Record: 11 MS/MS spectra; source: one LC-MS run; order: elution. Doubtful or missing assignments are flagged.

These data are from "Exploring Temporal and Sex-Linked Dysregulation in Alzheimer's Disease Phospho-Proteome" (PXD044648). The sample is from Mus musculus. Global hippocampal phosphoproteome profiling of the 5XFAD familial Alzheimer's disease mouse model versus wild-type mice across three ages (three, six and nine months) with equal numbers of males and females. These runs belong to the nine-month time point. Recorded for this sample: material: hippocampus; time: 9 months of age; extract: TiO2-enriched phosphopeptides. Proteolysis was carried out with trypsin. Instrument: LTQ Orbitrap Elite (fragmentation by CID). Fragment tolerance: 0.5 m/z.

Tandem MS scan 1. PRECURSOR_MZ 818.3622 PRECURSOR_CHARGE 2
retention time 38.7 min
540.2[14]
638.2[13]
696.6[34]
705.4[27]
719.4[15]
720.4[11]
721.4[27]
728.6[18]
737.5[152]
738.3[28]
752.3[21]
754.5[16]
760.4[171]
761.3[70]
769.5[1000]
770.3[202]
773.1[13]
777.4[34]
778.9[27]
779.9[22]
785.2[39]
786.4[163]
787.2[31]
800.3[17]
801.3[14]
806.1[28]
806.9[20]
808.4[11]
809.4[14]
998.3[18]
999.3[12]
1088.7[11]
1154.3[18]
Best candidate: GM(ox)IIEHEGDRPAS(ph)K
Reliability: tentative
Marked peaks:
540.2[14] "?"
638.2[13] "?"
696.6[34] "b13-H3PO4++"
705.4[27] "?"
719.4[15] "?"
720.4[11] "?"
721.4[27] "?"
728.6[18] "?"
737.5[152] "?"
738.3[28] "?"
752.3[21] "?"
754.5[16] "?"
760.4[171] "?"
761.3[70] "?"
769.5[1000] "p-H3PO4++"
770.3[202] "?"
773.1[13] "?"
777.4[34] "?"
778.9[27] "?"
779.9[22] "?"
785.2[39] "?"
786.4[163] "?"
787.2[31] "?"
800.3[17] "?"
801.3[14] "?"
806.1[28] "?"
806.9[20] "?"
808.4[11] "?"
809.4[14] "?"
998.3[18] "?"
999.3[12] "?"
1088.7[11] "?"
1154.3[18] "?"

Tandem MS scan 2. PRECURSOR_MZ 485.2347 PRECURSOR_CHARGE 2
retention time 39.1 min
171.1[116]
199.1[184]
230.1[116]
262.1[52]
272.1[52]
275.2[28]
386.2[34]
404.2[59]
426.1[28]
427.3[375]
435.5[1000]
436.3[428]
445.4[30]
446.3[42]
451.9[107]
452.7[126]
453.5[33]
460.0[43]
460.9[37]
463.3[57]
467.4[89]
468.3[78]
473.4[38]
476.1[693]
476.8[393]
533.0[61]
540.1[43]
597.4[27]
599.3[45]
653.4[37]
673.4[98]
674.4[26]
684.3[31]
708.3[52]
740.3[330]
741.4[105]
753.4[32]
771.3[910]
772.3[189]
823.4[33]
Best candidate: VVSS(ph)IEQK
Reliability: good
Next best: VVS(ph)SIEQK [speculative]
Marked peaks for the leading candidate:
171.1[116] "a2"
199.1[184] "b2"
230.1[116] "?"
262.1[52] "?"
272.1[52] "?"
275.2[28] "y2"
386.2[34] "?"
404.2[59] "y3"
426.1[28] "?"
427.3[375] "?"
435.5[1000] "?"
436.3[428] "?"
445.4[30] "?"
446.3[42] "?"
451.9[107] "?"
452.7[126] "?"
453.5[33] "?"
460.0[43] "?"
460.9[37] "?"
463.3[57] "?"
467.4[89] "?"
468.3[78] "?"
473.4[38] "?"
476.1[693] "p-H2O++"
476.8[393] "?"
533.0[61] "?"
540.1[43] "?"
597.4[27] "b6-H3PO4"
599.3[45] "?"
653.4[37] "?"
673.4[98] "y6-H3PO4"
674.4[26] "y6-H3PO4 isotope"
684.3[31] "y5"
708.3[52] "?"
740.3[330] "?"
741.4[105] "?"
753.4[32] "y6-H2O"
771.3[910] "y6"
772.3[189] "?"
823.4[33] "b7"

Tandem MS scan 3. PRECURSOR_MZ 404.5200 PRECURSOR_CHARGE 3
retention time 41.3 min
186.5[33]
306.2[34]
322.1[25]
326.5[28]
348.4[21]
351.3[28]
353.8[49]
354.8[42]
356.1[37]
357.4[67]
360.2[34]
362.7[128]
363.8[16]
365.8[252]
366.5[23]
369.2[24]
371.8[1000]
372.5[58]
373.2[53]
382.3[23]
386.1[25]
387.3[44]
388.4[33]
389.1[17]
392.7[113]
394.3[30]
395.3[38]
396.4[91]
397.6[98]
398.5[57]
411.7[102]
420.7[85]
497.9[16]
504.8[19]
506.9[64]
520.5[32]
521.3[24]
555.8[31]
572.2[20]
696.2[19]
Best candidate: TTHYGS(ph)LPQK
Reliability: fair
Next best: TT(ph)HYGSLPQK [speculative]; TTHY(ph)GSLPQK [speculative]
Marked peaks for the leading candidate:
186.5[33] "?"
306.2[34] "y6-H3PO4++"
322.1[25] "b3-H2O"
326.5[28] "?"
348.4[21] "?"
351.3[28] "?"
353.8[49] "?"
354.8[42] "?"
356.1[37] "?"
357.4[67] "?"
360.2[34] "?"
362.7[128] "?"
363.8[16] "?"
365.8[252] "?"
366.5[23] "?"
369.2[24] "?"
371.8[1000] "?"
372.5[58] "?"
373.2[53] "?"
382.3[23] "?"
386.1[25] "?"
387.3[44] "?"
388.4[33] "?"
389.1[17] "?"
392.7[113] "?"
394.3[30] "?"
395.3[38] "?"
396.4[91] "?"
397.6[98] "?"
398.5[57] "?"
411.7[102] "b7-H2O++"
420.7[85] "b7++"
497.9[16] "?"
504.8[19] "?"
506.9[64] "y9-H3PO4++"
520.5[32] "?"
521.3[24] "?"
555.8[31] "y9++"
572.2[20] "?"
696.2[19] "?"

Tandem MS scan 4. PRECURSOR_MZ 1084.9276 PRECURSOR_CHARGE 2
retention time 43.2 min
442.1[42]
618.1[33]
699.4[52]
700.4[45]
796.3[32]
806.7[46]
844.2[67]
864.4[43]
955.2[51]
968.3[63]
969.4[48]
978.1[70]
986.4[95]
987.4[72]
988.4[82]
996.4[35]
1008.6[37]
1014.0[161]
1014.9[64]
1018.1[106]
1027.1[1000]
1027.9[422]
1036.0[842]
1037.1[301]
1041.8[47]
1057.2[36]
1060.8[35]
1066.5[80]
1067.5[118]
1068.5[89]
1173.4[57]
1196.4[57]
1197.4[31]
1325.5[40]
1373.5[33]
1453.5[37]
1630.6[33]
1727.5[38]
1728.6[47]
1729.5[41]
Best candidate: GPSEAPQEAEAEEGATS(ph)DGEK
Reliability: tentative
Next best: GPSEAPQEAEAEEGAT(ph)SDGEK [speculative]
Marked peaks for the leading candidate:
442.1[42] "b5"
618.1[33] "y6-H3PO4"
699.4[52] "?"
700.4[45] "?"
796.3[32] "b8"
806.7[46] "y15-H2O++"
844.2[67] "y8"
864.4[43] "y16++"
955.2[51] "?"
968.3[63] "a10"
969.4[48] "?"
978.1[70] "?"
986.4[95] "?"
987.4[72] "?"
988.4[82] "?"
996.4[35] "b10"
1008.6[37] "?"
1014.0[161] "?"
1014.9[64] "?"
1018.1[106] "?"
1027.1[1000] "?"
1027.9[422] "?"
1036.0[842] "p-H3PO4++"
1037.1[301] "?"
1041.8[47] "?"
1057.2[36] "?"
1060.8[35] "?"
1066.5[80] "?"
1067.5[118] "b11"
1068.5[89] "b11 isotope"
1173.4[57] "y11"
1196.4[57] "b12"
1197.4[31] "b12 isotope"
1325.5[40] "b13"
1373.5[33] "y13"
1453.5[37] "b15"
1630.6[33] "y15"
1727.5[38] "y16"
1728.6[47] "y16 isotope"
1729.5[41] "?"

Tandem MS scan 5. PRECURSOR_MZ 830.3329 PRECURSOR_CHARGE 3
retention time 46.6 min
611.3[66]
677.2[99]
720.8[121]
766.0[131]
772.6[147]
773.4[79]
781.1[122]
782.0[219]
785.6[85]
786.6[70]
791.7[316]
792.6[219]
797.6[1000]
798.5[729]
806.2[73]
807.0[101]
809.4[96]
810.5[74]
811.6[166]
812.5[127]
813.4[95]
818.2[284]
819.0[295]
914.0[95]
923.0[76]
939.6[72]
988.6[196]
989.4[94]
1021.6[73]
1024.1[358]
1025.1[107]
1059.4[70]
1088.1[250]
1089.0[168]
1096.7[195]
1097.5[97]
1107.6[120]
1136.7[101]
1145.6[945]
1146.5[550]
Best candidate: AQDGAAMEM(ox)QPLKS(ph)EEGGDGDEK
Reliability: good
Next best: AQDGAAM(ox)EMQPLKS(ph)EEGGDGDEK [speculative]
Marked peaks for the leading candidate:
611.3[66] "?"
677.2[99] "y7"
720.8[121] "y13++"
766.0[131] "?"
772.6[147] "?"
773.4[79] "?"
781.1[122] "?"
782.0[219] "?"
785.6[85] "?"
786.6[70] "?"
791.7[316] "?"
792.6[219] "?"
797.6[1000] "p-H3PO4+++"
798.5[729] "?"
806.2[73] "y8"
807.0[101] "y22+++"
809.4[96] "y15-H3PO4++"
810.5[74] "?"
811.6[166] "?"
812.5[127] "?"
813.4[95] "?"
818.2[284] "?"
819.0[295] "?"
914.0[95] "?"
923.0[76] "y16++"
939.6[72] "y17-H3PO4++"
988.6[196] "y17++"
989.4[94] "?"
1021.6[73] "b19++"
1024.1[358] "y18++"
1025.1[107] "?"
1059.4[70] "y19++"
1088.1[250] "y20++"
1089.0[168] "?"
1096.7[195] "y21-H3PO4++"
1097.5[97] "?"
1107.6[120] "b21++"
1136.7[101] "?"
1145.6[945] "y21++"
1146.5[550] "?"

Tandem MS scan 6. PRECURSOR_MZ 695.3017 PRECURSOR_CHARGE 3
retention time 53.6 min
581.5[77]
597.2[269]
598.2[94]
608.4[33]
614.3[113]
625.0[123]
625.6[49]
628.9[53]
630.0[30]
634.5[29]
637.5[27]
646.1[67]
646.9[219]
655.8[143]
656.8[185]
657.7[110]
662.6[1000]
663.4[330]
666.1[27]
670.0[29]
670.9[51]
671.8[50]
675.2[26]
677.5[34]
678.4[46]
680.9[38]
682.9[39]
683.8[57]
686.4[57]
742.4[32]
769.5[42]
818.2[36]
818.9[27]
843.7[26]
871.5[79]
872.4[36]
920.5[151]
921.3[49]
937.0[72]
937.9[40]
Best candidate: IMGFHRPGSGSEEENQT(ph)K
Reliability: fair
Next best: IMGFHRPGSGS(ph)EEENQTK [speculative]; IMGFHRPGS(ph)GSEEENQTK [speculative]
Marked peaks for the leading candidate:
581.5[77] "?"
597.2[269] "?"
598.2[94] "?"
608.4[33] "?"
614.3[113] "?"
625.0[123] "?"
625.6[49] "?"
628.9[53] "?"
630.0[30] "?"
634.5[29] "?"
637.5[27] "?"
646.1[67] "?"
646.9[219] "b17+++"
655.8[143] "?"
656.8[185] "?"
657.7[110] "?"
662.6[1000] "p-H3PO4+++"
663.4[330] "?"
666.1[27] "?"
670.0[29] "?"
670.9[51] "?"
671.8[50] "?"
675.2[26] "?"
677.5[34] "?"
678.4[46] "?"
680.9[38] "?"
682.9[39] "?"
683.8[57] "?"
686.4[57] "?"
742.4[32] "b6"
769.5[42] "?"
818.2[36] "?"
818.9[27] "?"
843.7[26] "?"
871.5[79] "?"
872.4[36] "?"
920.5[151] "y16++ or b17-H3PO4++"
921.3[49] "?"
937.0[72] "?"
937.9[40] "?"

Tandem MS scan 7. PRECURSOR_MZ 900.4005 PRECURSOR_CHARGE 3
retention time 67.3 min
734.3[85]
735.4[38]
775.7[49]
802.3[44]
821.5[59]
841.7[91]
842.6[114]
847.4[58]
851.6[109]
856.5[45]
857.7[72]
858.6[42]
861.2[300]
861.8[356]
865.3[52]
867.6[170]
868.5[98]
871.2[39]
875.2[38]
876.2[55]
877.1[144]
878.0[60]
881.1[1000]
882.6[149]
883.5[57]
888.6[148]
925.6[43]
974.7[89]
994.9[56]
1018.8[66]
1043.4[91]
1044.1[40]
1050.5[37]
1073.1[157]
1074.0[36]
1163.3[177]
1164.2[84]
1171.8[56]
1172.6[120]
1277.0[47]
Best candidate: ENIPTPALESTES(ph)SNTTIEDEDVK
Reliability: speculative
Next best: ENIPTPALES(ph)TESSNTTIEDEDVK [speculative]; ENIPTPALESTESS(ph)NTTIEDEDVK [speculative]; ENIPTPALEST(ph)ESSNTTIEDEDVK [speculative]
Marked peaks for the leading candidate:
734.3[85] "y6"
735.4[38] "y6 isotope"
775.7[49] "?"
802.3[44] "?"
821.5[59] "?"
841.7[91] "?"
842.6[114] "?"
847.4[58] "y7"
851.6[109] "?"
856.5[45] "?"
857.7[72] "?"
858.6[42] "?"
861.2[300] "?"
861.8[356] "?"
865.3[52] "?"
867.6[170] "?"
868.5[98] "?"
871.2[39] "?"
875.2[38] "?"
876.2[55] "?"
877.1[144] "?"
878.0[60] "?"
881.1[1000] "?"
882.6[149] "?"
883.5[57] "?"
888.6[148] "?"
925.6[43] "?"
974.7[89] "b18-H2O++"
994.9[56] "?"
1018.8[66] "?"
1043.4[91] "?"
1044.1[40] "?"
1050.5[37] "?"
1073.1[157] "y19++"
1074.0[36] "?"
1163.3[177] "y10 or y21-H2O++"
1164.2[84] "?"
1171.8[56] "?"
1172.6[120] "?"
1277.0[47] "?"

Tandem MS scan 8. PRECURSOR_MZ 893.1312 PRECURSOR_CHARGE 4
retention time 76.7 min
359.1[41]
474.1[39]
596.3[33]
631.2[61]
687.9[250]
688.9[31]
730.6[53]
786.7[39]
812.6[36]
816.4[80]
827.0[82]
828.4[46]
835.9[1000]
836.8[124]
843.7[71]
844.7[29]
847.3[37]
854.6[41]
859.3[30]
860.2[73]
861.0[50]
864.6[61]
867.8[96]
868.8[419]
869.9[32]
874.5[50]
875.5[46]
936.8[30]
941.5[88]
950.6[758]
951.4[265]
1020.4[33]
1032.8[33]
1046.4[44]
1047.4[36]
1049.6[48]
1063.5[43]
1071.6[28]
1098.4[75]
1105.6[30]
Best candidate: MLPHAPGVQMQAIPEDAIPEES(ph)GDEDEEDPDK
Reliability: good
Marked peaks:
359.1[41] "y3"
474.1[39] "y4"
596.3[33] "?"
631.2[61] "?"
687.9[250] "b13++"
688.9[31] "?"
730.6[53] "?"
786.7[39] "?"
812.6[36] "?"
816.4[80] "?"
827.0[82] "?"
828.4[46] "?"
835.9[1000] "y14++"
836.8[124] "?"
843.7[71] "?"
844.7[29] "?"
847.3[37] "y7"
854.6[41] "?"
859.3[30] "?"
860.2[73] "?"
861.0[50] "?"
864.6[61] "?"
867.8[96] "?"
868.8[419] "p-H3PO4++++"
869.9[32] "?"
874.5[50] "?"
875.5[46] "?"
936.8[30] "?"
941.5[88] "b18-H2O++"
950.6[758] "b18++"
951.4[265] "?"
1020.4[33] "?"
1032.8[33] "?"
1046.4[44] "?"
1047.4[36] "?"
1049.6[48] "y19-H3PO4++"
1063.5[43] "b20++"
1071.6[28] "?"
1098.4[75] "y19++"
1105.6[30] "?"

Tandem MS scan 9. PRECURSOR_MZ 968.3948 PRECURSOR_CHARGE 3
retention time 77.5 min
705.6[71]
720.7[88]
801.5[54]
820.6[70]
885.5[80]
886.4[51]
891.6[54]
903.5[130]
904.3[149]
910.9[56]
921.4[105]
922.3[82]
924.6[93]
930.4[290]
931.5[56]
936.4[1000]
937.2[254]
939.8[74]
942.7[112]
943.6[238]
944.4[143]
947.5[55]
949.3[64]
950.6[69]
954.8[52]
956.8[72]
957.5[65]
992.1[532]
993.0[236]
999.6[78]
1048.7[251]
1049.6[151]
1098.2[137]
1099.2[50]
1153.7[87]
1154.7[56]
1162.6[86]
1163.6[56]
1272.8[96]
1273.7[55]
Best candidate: SSGQGYEVIPDDFDAASLDHEPC(cam)AS(ph)R
Reliability: fair
Next best: SSGQGYEVIPDDFDAAS(ph)LDHEPC(cam)ASR [speculative]
Marked peaks for the leading candidate:
705.6[71] "?"
720.7[88] "?"
801.5[54] "?"
820.6[70] "?"
885.5[80] "?"
886.4[51] "?"
891.6[54] "?"
903.5[130] "b9-H2O"
904.3[149] "?"
910.9[56] "?"
921.4[105] "b9"
922.3[82] "?"
924.6[93] "?"
930.4[290] "?"
931.5[56] "?"
936.4[1000] "y7"
937.2[254] "y7 isotope"
939.8[74] "?"
942.7[112] "?"
943.6[238] "y16++"
944.4[143] "?"
947.5[55] "?"
949.3[64] "?"
950.6[69] "?"
954.8[52] "?"
956.8[72] "?"
957.5[65] "?"
992.1[532] "y17++"
993.0[236] "?"
999.6[78] "y18-H3PO4++"
1048.7[251] "y18++"
1049.6[151] "?"
1098.2[137] "y19++"
1099.2[50] "?"
1153.7[87] "y20-H2O++ or y10-H3PO4"
1154.7[56] "?"
1162.6[86] "y20++"
1163.6[56] "?"
1272.8[96] "y22++ or b24-H2O++"
1273.7[55] "?"

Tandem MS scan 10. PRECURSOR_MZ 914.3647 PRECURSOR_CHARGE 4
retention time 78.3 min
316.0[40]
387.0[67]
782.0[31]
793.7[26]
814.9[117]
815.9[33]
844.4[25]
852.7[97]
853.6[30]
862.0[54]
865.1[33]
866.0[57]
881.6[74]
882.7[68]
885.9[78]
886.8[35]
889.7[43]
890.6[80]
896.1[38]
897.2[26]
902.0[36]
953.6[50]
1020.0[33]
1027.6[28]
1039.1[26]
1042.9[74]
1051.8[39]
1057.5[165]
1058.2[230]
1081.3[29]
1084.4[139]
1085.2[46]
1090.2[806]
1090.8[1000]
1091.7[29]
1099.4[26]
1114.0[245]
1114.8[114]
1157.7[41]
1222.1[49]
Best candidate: (ac)-AAMAPGGGGSGSGVNPFLS(ph)DSDEDDDEVAAT(ph)EDRR
Reliability: speculative
Next best: (ac)-AAMAPGGGGSGSGVNPFLS(ph)DS(ph)DEDDDEVAATEDRR [speculative]; (ac)-AAMAPGGGGS(ph)GSGVNPFLSDSDEDDDEVAAT(ph)EDRR [speculative]; (ac)-AAMAPGGGGS(ph)GSGVNPFLSDS(ph)DEDDDEVAATEDRR [speculative]
Marked peaks for the leading candidate:
316.0[40] "b3"
387.0[67] "b4"
782.0[31] "?"
793.7[26] "?"
814.9[117] "y20+++"
815.9[33] "?"
844.4[25] "?"
852.7[97] "y21+++ or y15-H3PO4++"
853.6[30] "?"
862.0[54] "?"
865.1[33] "?"
866.0[57] "?"
881.6[74] "?"
882.7[68] "?"
885.9[78] "?"
886.8[35] "?"
889.7[43] "?"
890.6[80] "?"
896.1[38] "?"
897.2[26] "?"
902.0[36] "y15++"
953.6[50] "?"
1020.0[33] "?"
1027.6[28] "?"
1039.1[26] "?"
1042.9[74] "y17++"
1051.8[39] "?"
1057.5[165] "y31-H3PO4+++"
1058.2[230] "y30+++"
1081.3[29] "?"
1084.4[139] "?"
1085.2[46] "?"
1090.2[806] "y31+++"
1090.8[1000] "?"
1091.7[29] "?"
1099.4[26] "?"
1114.0[245] "y32+++"
1114.8[114] "?"
1157.7[41] "?"
1222.1[49] "?"

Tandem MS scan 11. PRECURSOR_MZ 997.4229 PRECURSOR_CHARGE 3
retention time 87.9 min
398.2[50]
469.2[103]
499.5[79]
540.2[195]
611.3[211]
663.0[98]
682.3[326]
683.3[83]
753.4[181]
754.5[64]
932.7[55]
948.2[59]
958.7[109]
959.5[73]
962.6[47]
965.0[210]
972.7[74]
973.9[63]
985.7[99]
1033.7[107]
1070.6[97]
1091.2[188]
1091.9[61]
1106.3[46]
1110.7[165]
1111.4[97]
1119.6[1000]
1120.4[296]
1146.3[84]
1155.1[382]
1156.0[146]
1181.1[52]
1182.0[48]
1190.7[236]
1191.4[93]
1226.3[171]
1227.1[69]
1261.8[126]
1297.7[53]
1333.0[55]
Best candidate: (ac)-AAAAAAAAAAGDSDSWDADTFS(ph)MEDPVRK
Reliability: tentative
Next best: (ac)-AAAAAAAAAAGDSDS(ph)WDADTFSMEDPVRK [speculative]; (ac)-AAAAAAAAAAGDSDSWDADT(ph)FSMEDPVRK [speculative]; (ac)-AAAAAAAAAAGDS(ph)DSWDADTFSMEDPVRK [speculative]
Marked peaks for the leading candidate:
398.2[50] "b5"
469.2[103] "b6"
499.5[79] "y4"
540.2[195] "b7"
611.3[211] "b8"
663.0[98] "?"
682.3[326] "b9"
683.3[83] "b9 isotope"
753.4[181] "b10"
754.5[64] "b10 isotope"
932.7[55] "y15++"
948.2[59] "?"
958.7[109] "?"
959.5[73] "?"
962.6[47] "?"
965.0[210] "p-H3PO4+++"
972.7[74] "?"
973.9[63] "?"
985.7[99] "?"
1033.7[107] "y17++"
1070.6[97] "y19-H3PO4++"
1091.2[188] "y18++"
1091.9[61] "?"
1106.3[46] "?"
1110.7[165] "y19-H2O++"
1111.4[97] "?"
1119.6[1000] "y19++"
1120.4[296] "?"
1146.3[84] "?"
1155.1[382] "y20++"
1156.0[146] "?"
1181.1[52] "?"
1182.0[48] "?"
1190.7[236] "y21++"
1191.4[93] "?"
1226.3[171] "y22++"
1227.1[69] "?"
1261.8[126] "y23++"
1297.7[53] "?"
1333.0[55] "y25++"